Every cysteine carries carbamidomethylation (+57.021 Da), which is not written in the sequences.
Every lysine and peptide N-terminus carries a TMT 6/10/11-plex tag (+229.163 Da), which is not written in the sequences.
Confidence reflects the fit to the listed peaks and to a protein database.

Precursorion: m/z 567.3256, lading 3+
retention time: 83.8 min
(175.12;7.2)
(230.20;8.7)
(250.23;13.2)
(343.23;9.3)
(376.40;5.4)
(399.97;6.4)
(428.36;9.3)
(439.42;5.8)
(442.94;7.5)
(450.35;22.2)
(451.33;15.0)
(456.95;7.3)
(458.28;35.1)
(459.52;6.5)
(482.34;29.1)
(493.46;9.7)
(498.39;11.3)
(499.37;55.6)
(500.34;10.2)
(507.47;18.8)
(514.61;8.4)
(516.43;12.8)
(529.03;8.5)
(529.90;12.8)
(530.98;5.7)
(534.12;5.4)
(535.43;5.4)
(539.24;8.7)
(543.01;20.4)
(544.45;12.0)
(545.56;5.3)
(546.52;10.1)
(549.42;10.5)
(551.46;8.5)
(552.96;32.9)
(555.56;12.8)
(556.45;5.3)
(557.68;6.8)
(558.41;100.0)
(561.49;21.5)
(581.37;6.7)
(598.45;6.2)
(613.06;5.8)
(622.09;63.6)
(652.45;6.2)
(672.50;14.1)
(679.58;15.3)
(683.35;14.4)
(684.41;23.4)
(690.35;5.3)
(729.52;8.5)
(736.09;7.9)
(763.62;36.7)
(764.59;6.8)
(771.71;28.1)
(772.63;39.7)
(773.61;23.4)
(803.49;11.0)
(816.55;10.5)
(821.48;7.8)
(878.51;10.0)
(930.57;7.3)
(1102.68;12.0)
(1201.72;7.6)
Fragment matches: 175.12 [y1], 250.23 [y4²⁺], 343.23 [b1], 428.36 [b7-H2O²⁺], 442.94 [y9²⁺], 456.95 [b8-H2O²⁺], 458.28 [b2], 482.34 [y4-NH3], 499.37 [y4], 500.34 [y4 isotope], 507.47 [b9-H2O²⁺], 516.43 [b9²⁺], 543.01 [b10-H2O²⁺], 561.49 [parent-H2O³⁺], 581.37 [y5-NH3], 598.45 [y5], 613.06 [y13-H2O²⁺], 622.09 [y13²⁺], 652.45 [y6-NH3], 672.50 [b4], 679.58 [y14²⁺], 729.52 [b5], 763.62 [b14²⁺], 816.55 [b6], 930.57 [b8], 1102.68 [b10], 1201.72 [b11]
Rank 1: LDLTGSGGTAVPARR, probability 99%
Modifications: only the fixed ones; Molecular formula: C69[13C]4H127N22[15N]O23; Mass error: -1.8 ppm; Intensity explained: 46%; Bond coverage: 10 of 14; Taxon: Mus musculus; Neutral mass: 1698.955 Da

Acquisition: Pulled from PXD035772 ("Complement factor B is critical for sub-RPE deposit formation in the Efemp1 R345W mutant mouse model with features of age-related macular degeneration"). The biological source of the sample is Mus musculus. Enzyme used for proteolysis: trypsin. Spectra from Orbitrap Fusion Lumos, fragmentation method CID. MS2 resolution: low (0.5 m/z tolerance).